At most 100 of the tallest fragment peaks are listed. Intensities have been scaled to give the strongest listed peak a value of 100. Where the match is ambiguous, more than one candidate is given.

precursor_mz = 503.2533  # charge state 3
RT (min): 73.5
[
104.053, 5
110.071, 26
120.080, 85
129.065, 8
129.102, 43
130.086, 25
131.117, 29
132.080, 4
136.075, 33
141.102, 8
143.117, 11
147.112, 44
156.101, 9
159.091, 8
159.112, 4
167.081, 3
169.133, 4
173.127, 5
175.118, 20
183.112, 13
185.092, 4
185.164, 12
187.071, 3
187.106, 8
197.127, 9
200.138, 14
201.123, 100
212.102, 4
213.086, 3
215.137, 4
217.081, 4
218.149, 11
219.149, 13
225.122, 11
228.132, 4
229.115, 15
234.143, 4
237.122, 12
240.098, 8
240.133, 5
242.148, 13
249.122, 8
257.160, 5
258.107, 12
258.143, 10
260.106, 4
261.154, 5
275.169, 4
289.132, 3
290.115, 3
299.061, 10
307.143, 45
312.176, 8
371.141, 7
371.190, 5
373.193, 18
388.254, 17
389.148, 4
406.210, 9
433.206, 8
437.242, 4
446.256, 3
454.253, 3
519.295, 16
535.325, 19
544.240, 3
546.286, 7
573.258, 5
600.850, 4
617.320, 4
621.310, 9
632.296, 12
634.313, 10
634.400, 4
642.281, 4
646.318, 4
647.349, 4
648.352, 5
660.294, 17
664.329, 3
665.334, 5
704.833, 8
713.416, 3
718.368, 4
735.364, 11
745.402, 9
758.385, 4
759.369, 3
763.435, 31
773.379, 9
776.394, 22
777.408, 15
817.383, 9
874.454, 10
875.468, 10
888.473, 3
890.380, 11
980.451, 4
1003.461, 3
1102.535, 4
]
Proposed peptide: VSDRDSITDLVC(+57.02)K
Assignment confidence: high
Elemental formula: C61H106N18O24S; Theoretical neutral mass: 1506.7348 Da; Error: +2.2 ppm; Bond coverage: 10 of 12; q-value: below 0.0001; Observed mass: 1506.738 Da; Order not fixed by the main ion series: D3-D5
Peak identities: y(1)-H2O 129.102, y(1)-NH3 130.086, y(1) 147.112, a(2) 159.112, b(2) 187.106, y(2)-H2O 289.132, y(2)-NH3 290.115, y(2) 307.143, y(3) 406.210, y(4) 519.295, b(5) 573.258, a(6) 632.296, y(5) 634.313, b(6)-H2O 642.281, b(6) 660.294, y(12)^2 704.833, y(6) 735.364, b(7) 773.379, b(10) 1102.535

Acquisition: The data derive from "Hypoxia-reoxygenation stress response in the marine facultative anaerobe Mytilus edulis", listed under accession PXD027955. The sample derives from Mytilus edulis. The sample: material: digestive gland mitochondria; extract: phosphoprotein enrichment; treatment: hypoxia-reoxygenation (10 min anoxia, 15 min reoxygenation). Proteolytic enzyme: trypsin. The peptides were measured on Q Exactive.